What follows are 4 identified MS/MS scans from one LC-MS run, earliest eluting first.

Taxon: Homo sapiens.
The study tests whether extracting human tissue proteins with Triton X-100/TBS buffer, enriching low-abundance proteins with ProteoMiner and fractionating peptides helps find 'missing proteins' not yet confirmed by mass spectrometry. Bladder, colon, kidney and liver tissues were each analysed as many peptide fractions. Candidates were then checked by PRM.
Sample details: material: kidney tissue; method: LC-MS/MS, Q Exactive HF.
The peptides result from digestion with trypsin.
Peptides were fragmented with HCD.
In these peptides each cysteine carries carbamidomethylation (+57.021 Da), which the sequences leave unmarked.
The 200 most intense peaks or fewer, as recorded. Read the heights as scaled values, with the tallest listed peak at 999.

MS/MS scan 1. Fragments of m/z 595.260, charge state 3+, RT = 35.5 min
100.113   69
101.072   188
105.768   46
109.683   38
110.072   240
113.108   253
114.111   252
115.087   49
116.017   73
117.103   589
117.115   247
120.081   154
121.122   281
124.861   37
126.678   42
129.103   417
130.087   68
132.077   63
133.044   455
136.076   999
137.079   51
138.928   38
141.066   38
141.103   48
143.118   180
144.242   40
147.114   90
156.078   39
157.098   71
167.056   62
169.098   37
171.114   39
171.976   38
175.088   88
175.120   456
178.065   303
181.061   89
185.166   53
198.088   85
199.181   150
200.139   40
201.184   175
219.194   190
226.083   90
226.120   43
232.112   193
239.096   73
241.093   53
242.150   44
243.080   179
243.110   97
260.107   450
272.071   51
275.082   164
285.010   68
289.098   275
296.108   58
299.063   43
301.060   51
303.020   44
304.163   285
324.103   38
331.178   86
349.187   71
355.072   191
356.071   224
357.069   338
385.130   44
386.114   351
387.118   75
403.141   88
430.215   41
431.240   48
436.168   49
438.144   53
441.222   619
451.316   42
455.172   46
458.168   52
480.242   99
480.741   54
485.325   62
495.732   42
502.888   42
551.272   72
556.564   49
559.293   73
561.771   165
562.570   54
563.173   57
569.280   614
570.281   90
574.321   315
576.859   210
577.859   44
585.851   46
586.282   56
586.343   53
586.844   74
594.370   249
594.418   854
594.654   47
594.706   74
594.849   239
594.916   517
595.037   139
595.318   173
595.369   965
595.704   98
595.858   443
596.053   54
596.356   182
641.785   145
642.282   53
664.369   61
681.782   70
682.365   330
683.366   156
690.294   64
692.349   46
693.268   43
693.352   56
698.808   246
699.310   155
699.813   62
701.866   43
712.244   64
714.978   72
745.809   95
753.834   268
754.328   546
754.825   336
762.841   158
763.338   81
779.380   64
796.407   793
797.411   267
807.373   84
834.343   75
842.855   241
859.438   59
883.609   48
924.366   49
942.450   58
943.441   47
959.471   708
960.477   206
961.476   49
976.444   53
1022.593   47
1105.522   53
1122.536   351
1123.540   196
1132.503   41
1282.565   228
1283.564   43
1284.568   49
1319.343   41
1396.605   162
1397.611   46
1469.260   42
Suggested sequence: VCQNCYYNLQHER
Est. probability: 99%
Mods: only the fixed ones
Matched intensity: 48%
Backbone bonds with an ion: 12 of 12
Fragment matches:
mz,ion
136.08,imm. Y
796.41,y6
959.47,y7
441.22,y3
569.28,y4
754.33,y11-NH3^2
175.12,y1
133.04,imm. C(cam)
260.11,b2
1122.54,y8
754.83,y11-NH3^2 13C
682.37,y5
304.16,y2
289.10,int CQ
753.83,y11-H2O^2
797.41,y6 13C
698.81,y10^2
842.86,y12^2
110.07,imm. H
1282.57,y9
960.48,y7 13C
1123.54,y8 13C
232.11,a2
101.07,imm. Q
561.77,y8^2
275.08,int NC
1396.61,y10
762.84,y11^2
683.37,y5 13C
699.31,y10^2 13C
641.79,y9^2
480.24,y7^2
243.11,int QN
570.28,y4 13C
403.14,int CQN
763.34,y11^2 13C
834.34,y12-NH3^2
551.27,y4-H2O
690.29,y10-NH3^2
779.38,y6-NH3
699.81,y10^2 13C2
942.45,y7-NH3
296.11,int CY-CO
563.17,int CQNC
480.74,y7^2 13C
438.14,int NCY
642.28,y9^2 13C
137.08,imm. Y 13C
961.48,y7 13C2
1284.57,y9 13C2
1397.61,y10 13C
242.15,int LQ
1283.56,y9 13C
324.10,int CY

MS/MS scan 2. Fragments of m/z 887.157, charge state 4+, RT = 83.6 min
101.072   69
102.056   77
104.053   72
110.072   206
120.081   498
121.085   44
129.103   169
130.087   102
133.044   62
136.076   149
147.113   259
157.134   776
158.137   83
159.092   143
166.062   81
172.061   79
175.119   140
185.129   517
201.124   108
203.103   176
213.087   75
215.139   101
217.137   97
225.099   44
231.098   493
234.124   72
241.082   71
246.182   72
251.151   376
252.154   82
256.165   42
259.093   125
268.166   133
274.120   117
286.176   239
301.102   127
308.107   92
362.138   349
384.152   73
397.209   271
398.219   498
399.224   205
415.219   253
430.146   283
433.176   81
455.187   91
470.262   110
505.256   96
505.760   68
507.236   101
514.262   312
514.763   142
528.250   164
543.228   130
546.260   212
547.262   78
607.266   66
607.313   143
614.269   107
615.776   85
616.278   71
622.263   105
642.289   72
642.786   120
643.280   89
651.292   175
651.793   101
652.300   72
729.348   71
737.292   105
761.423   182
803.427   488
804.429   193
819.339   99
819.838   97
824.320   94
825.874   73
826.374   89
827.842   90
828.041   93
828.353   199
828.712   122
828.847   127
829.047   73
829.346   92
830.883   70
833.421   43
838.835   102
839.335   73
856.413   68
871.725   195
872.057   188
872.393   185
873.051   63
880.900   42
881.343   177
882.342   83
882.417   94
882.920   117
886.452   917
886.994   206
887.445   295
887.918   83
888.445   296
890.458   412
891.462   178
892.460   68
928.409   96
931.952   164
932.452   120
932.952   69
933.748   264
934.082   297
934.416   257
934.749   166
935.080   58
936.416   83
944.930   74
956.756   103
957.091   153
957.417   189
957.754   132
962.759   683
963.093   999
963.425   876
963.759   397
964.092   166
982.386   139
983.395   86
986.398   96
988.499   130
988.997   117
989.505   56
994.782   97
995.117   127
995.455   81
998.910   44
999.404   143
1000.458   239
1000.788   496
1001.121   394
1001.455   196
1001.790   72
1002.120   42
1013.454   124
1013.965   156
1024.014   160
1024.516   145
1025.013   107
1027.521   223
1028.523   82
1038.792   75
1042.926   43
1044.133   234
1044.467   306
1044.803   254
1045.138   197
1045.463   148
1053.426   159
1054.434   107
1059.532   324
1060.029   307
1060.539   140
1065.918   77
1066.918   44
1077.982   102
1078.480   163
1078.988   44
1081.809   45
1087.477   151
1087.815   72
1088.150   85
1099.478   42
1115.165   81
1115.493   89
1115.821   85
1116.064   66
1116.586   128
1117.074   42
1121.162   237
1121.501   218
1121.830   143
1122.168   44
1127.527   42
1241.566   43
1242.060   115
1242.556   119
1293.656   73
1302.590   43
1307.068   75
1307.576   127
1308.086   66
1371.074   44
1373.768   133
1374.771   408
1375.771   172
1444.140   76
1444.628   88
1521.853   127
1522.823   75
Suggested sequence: AITEMISWMNNVEHQTSDEDSVHSPSSASQVK isolated at M+1
Est. probability: 90%
Mods: none
Matched intensity: 46%
Backbone bonds with an ion: 19 of 31
Fragment matches:
mz,ion
963.09,y26^3 13C
963.43,y26^3 13C2
157.13,a2
962.76,y26^3
185.13,b2
1000.79,y27^3 13C
803.43,y8
890.46,y9
963.76,y26^3 13C3
1001.12,y27^3 13C2
362.14,int TEM
514.26,y10^2
1044.47,y28^3 13C
934.08,y25^3 13C
397.21,b4-H2O
933.75,y25^3
147.11,y1
934.42,y25^3 13C2
1044.80,y28^3 13C2
415.22,b4
286.18,b3
1000.46,y27^3
1044.13,y28^3
1027.52,y10
546.26,b5
110.07,imm. H
1045.14,y28^3 13C3
1001.46,y27^3 13C3
871.73,y24^3
804.43,y8 13C
872.06,y24^3 13C
872.39,y24^3 13C2
891.46,y9 13C
129.10,y1-H2O
934.75,y25^3 13C3
528.25,b5-H2O
1078.48,y20^2 13C
607.31,y12^2
159.09,imm. W
514.76,y10^2 13C
268.17,b3-H2O
1307.58,y24^2 13C
1013.45,y19^2
1242.56,y23^2 13C2
1242.06,y23^2 13C
130.09,y1-NH3
1077.98,y20^2
505.26,y10-H2O^2
828.04,y23^3
936.42,y18-NH3^2
158.14,a2 13C
1028.52,y10 13C
547.26,b5 13C
102.06,imm. E
1307.07,y24^2
944.93,y18^2
104.05,imm. M
246.18,y2
729.35,y14^2
101.07,imm. Q
892.46,y9 13C2
505.76,y10-H2O^2 13C
1308.09,y24^2 13C2
1078.99,y20^2 13C2
1241.57,y23^2
880.90,y17^2

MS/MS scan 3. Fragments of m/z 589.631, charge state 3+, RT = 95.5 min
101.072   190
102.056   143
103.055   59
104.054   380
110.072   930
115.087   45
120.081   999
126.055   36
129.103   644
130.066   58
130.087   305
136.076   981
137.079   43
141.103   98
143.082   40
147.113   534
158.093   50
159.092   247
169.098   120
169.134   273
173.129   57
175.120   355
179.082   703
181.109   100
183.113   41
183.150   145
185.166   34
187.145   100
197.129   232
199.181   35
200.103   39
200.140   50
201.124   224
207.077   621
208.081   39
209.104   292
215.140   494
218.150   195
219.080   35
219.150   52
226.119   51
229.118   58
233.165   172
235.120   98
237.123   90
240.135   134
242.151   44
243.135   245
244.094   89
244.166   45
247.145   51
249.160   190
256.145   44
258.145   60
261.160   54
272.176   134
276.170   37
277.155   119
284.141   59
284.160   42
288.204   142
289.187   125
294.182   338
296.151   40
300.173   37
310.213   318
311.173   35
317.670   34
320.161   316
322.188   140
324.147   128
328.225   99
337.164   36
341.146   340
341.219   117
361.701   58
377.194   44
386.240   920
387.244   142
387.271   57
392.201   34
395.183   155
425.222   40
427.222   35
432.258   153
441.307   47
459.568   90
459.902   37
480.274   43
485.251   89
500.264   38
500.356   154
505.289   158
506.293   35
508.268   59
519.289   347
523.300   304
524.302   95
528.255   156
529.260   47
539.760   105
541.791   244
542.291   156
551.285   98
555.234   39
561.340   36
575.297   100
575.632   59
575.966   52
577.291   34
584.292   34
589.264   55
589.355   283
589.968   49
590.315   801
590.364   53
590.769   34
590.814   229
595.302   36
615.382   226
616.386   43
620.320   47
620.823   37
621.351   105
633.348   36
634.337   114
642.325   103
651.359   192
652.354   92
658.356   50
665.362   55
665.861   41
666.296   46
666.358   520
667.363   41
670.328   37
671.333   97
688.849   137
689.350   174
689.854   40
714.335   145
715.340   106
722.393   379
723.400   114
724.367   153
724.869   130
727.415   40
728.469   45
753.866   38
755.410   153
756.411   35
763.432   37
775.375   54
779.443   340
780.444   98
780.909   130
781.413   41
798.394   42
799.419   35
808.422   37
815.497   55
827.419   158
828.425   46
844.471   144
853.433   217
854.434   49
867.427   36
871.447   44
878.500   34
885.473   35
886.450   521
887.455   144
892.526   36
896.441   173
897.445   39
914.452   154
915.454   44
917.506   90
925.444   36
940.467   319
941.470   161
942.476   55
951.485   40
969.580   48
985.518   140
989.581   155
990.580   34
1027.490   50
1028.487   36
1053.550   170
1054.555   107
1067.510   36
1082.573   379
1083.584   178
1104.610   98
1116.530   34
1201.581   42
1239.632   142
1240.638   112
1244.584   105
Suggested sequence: (carb)-YLAHWLSMAQHPAAK
Est. probability: 99%
Mods: carbamylation on the N-terminus
Matched intensity: 50%
Backbone bonds with an ion: 14 of 14
Fragment matches:
mz,ion
136.08,imm. Y
110.07,imm. H
386.24,y4
179.08,a1
129.10,y1-H2O
207.08,b1
147.11,y1
104.05,imm. M
722.39,y7
940.47,y9
320.16,b2
130.09,y1-NH3
523.30,y5
209.10,int AH
159.09,imm. W
201.12,y2-NH3
853.43,y8
218.15,y2
651.36,y6
101.07,imm. Q
689.35,y12^2 13C
896.44,b7-H2O
1053.55,y10
941.47,y9 13C
827.42,b6
528.26,b4
395.18,int AHW
914.45,b7
724.37,y13^2
714.34,b5
387.24,y4 13C
1239.63,y11
322.19,int LAH
688.85,y12^2
240.14,int PAA
272.18,int WL-CO
724.87,y13^2 13C
780.91,y14^2
324.15,int HW
289.19,y3
169.10,int PA
634.34,y6-NH3
723.40,y7 13C
1240.64,y11 13C
1054.56,y10 13C
715.34,b5 13C
1244.58,b10
181.11,int AH-CO
235.12,int HP
141.10,int PA-CO
524.30,y5 13C
459.57,y12^3
508.27,int LAHW
361.70,y7^2
942.48,y9 13C2
775.38,b13^2
1027.49,b8-H2O
200.14,y2-H2O
854.43,y8 13C
620.32,y11^2
529.26,b4 13C
828.43,b6 13C
115.09,int AA-CO
377.19,int HPAA
915.45,b7 13C
137.08,imm. Y 13C
781.41,y14^2 13C
689.85,y12^2 13C2
143.08,int AA
296.15,int HW-CO
200.10,int AQ
897.45,b7-H2O 13C
208.08,b1 13C
500.26,a4
459.90,y12^3 13C
300.17,int WL
620.82,y11^2 13C
337.16,int AQH
1028.49,b8-H2O 13C
427.22,y8^2
219.08,int SM
1116.53,b9
317.67,y6-NH3^2

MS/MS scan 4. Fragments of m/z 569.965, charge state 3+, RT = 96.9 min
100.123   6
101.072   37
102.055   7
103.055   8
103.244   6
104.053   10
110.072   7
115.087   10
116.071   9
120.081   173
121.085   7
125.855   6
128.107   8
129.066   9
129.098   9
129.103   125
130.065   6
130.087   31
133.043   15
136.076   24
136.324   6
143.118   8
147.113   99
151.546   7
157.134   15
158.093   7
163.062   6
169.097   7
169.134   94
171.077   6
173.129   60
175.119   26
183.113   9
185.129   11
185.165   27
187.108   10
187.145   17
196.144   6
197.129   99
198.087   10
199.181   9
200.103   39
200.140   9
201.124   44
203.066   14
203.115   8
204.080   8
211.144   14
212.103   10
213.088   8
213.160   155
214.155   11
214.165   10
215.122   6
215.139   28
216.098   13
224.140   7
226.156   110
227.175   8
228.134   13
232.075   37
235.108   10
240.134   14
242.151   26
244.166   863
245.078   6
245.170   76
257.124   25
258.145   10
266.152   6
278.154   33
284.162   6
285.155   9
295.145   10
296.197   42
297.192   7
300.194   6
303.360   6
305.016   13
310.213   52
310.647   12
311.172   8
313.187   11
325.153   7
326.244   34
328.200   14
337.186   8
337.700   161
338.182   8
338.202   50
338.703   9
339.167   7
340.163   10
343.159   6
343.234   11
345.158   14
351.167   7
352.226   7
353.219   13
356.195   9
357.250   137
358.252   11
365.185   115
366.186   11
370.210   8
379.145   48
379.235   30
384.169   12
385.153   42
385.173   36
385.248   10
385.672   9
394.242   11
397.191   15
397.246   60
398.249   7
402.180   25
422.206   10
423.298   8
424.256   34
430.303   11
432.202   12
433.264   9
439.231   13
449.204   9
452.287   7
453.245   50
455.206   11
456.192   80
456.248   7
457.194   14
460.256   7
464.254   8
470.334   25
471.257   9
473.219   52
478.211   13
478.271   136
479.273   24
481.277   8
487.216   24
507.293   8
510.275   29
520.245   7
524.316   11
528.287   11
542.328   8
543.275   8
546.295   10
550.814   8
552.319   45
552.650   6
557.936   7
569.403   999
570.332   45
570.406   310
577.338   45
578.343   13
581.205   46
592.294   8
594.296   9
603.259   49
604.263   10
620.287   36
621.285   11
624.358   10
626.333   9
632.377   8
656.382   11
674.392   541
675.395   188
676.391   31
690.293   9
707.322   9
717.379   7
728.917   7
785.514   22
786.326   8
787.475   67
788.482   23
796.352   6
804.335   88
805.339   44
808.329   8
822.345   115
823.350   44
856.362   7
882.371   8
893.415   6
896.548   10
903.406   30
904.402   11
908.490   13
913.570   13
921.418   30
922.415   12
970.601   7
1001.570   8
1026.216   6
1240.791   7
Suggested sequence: QICAFSDVLPVLSMK
Est. probability: 99%
Mods: only the fixed ones
Matched intensity: 47%
Backbone bonds with an ion: 13 of 14
Fragment matches:
mz,ion
674.39,y6
675.40,y6 13C
120.08,imm. F
337.70,y6^2
213.16,int VL
478.27,y4
129.10,y1-H2O
365.19,y3
822.35,b7
197.13,int PV
147.11,y1
169.13,int PV-CO
804.34,b7-H2O
456.19,b4-NH3
787.48,y7
173.13,int LS-CO
397.25,int PVLS
473.22,b4
310.21,int VLP
338.20,y6^2 13C
603.26,b5-NH3
379.15,int CAF
577.34,y5
823.35,b7 13C
805.34,b7-H2O 13C
201.12,int LS
385.15,b3-NH3
232.08,int CA
101.07,a1
620.29,b5
278.15,y2
130.09,y1-NH3
903.41,b8-H2O
921.42,b8
185.17,int VL-CO
242.15,b2
402.18,b3
479.27,y4 13C
788.48,y7 13C
133.04,imm. C(cam)
203.07,int SD
345.16,int ICA
457.19,b4-NH3 13C
211.14,int LP
578.34,y5 13C
384.17,b3-H2O
922.42,b8 13C
904.40,b8-H2O 13C
528.29,int PVLSM
656.38,y6-H2O
621.29,b5 13C
214.16,a2
455.21,b4-H2O
366.19,y3 13C
394.24,y7^2
214.17,int VL 13C
104.05,imm. M
235.11,int FS
604.26,b5-NH3 13C
449.20,int FSDV
707.32,b6
690.29,b6-NH3
338.70,y6^2 13C2
183.11,int LS-H2O
1001.57,y9
423.30,int LPVL
592.29,a5
204.08,int CA-CO
121.09,imm. F 13C
398.25,int PVLS 13C
460.26,y4-H2O
224.14,b2-H2O
893.42,a8
300.19,int VLS